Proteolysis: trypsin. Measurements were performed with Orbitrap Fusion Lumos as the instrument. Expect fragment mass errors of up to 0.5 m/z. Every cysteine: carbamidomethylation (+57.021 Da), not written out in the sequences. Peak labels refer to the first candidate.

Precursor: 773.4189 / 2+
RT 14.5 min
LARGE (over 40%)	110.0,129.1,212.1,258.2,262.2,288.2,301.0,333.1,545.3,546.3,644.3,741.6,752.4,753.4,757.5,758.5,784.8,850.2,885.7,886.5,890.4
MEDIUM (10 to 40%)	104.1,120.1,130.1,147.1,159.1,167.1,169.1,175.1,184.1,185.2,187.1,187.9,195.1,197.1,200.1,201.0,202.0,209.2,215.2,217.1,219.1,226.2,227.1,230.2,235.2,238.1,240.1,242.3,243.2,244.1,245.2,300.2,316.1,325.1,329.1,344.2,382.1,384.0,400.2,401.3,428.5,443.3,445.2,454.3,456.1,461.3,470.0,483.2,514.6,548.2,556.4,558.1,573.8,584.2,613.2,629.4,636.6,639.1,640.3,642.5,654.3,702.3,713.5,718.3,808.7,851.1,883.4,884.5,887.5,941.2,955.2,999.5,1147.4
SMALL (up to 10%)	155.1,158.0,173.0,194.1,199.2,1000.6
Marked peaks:
y1 +R: 175.1
y2 +L: 288.2
y3 +I: 401.3
y5 +GS: 545.3
y6 +V: 644.3
y7 +L: 757.5
y8 +E: 886.5
y9 +L: 999.5
y10^2 +M(ox): 573.8
b3 +AEG: 258.2
b4 +A: 329.1
b5 +A: 400.2
y1-17: 158.0
b3-18: 240.1
b5-18: 382.1
a2: 173.0
a3: 230.2
y5 13C: 546.3
y8 13C: 887.5
y9 13C: 1000.6
Proposed peptide: AEGAAM(ox)LELVGSILR
Estimated probability: 0.99
Formula: C66H116N18O22S; Monoisotopic mass: 1544.8232 Da; Error: +0.0 ppm; Order not shown by the fragments: A1-G3, G11-S12